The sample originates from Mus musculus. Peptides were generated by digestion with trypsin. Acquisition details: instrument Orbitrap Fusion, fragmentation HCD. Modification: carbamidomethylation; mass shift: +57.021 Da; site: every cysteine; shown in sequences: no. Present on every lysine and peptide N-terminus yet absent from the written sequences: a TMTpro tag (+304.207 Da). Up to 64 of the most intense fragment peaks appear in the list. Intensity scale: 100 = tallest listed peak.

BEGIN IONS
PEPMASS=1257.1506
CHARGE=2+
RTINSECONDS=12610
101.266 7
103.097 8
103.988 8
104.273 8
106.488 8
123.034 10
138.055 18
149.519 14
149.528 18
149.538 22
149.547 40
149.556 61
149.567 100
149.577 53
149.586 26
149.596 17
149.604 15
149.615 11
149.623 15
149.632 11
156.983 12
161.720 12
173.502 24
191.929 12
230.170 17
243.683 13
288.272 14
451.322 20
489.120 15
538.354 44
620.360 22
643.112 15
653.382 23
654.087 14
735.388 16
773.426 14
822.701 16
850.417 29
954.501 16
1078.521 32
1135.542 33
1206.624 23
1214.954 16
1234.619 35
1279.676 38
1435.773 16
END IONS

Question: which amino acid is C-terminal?
Lysine (K).

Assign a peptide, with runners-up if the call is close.
SLDDDLDGVPLDATEDSK, probability 90%

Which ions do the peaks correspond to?
451.322: y1, 538.354: y2, 653.382: y3, 1279.676: y9, 1435.773: y11, 620.360: b3, 735.388: b4, 850.417: b5, 1078.521: b7, 1135.542: b8, 1234.619: b9, 1206.624: a9